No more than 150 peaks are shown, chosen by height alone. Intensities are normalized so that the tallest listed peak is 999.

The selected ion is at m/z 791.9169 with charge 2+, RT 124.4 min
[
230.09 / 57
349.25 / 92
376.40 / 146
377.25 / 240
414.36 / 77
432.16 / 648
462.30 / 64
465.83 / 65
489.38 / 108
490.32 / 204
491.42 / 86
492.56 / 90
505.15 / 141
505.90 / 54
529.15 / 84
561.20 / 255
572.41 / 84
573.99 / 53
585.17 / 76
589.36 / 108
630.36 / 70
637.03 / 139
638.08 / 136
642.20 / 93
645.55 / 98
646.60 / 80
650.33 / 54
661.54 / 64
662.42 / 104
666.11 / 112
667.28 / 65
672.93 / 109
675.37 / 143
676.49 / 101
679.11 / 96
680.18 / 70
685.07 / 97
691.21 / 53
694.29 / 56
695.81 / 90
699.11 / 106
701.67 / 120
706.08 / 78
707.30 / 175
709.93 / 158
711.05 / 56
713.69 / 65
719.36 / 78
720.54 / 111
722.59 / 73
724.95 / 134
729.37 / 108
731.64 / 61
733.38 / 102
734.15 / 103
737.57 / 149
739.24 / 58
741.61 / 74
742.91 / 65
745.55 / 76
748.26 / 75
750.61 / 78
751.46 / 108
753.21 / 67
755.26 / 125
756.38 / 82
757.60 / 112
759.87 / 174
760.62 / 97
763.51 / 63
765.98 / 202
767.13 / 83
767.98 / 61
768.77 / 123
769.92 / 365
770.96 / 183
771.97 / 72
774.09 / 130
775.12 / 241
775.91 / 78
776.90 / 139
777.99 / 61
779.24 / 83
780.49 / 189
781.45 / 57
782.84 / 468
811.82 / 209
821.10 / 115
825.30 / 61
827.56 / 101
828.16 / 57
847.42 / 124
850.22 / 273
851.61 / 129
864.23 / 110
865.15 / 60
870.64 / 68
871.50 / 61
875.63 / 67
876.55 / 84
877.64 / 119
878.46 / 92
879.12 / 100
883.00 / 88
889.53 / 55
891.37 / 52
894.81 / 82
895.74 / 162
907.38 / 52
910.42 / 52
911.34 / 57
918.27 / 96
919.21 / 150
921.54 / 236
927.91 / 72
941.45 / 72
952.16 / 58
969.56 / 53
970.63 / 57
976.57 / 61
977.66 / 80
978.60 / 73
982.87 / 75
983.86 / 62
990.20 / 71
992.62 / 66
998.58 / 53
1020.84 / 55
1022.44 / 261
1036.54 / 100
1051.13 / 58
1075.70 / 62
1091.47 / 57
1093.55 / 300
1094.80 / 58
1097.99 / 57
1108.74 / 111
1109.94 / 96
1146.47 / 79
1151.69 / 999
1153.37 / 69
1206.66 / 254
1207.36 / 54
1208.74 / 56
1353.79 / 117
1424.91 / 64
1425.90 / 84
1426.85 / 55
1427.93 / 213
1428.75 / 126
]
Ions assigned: 1151.69 b8, 432.16 y4, 782.84 p-H2O++, 1093.55 y10, 1022.44 y9, 561.20 b3, 1206.66 y11, 377.25 b1, 921.54 y8, 490.32 b2, 847.42 y7-NH3, 864.23 y7, 662.42 b4, 733.38 y6, 1036.54 b7, 349.25 a1, 491.42 b2 iso1, 719.36 b5, 462.30 a2, 865.15 y7 iso1, 1208.74 b9
Peptide matches:
1. [TMT6plex]-FLATGMWDGTVR, 99%
Mods: a TMT 6/10/11-plex tag on the N-terminus; Chemical formula: C69[13C]4H112N17[15N]O19S; Calculated mass: 1581.8176 Da; Bonds covered: 9 of 11; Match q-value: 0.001; Source protein: DNA damage-binding protein 1 (PAPYR_6140, A0ABQ8UL21); Position in protein: 605-616; Organism: Paratrimastix pyriformis; Measured neutral mass: 1581.819 Da; Order taken from the database: T10-R12

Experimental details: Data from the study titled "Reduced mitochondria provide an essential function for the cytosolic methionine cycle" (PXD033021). The sample is from Paratrimastix pyriformis. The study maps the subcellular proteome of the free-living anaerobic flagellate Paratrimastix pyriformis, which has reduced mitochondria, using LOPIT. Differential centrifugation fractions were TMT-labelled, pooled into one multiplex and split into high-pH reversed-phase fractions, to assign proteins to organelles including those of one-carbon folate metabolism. Conditions of this sample: material: cells; tmt channels: differential centrifugation subcellular fractions (LOPIT). Digestion enzyme: trypsin. Spectra were acquired by CID fragmentation; the instrument was Orbitrap Fusion. The fragment scans are low resolution (about ±0.5 m/z).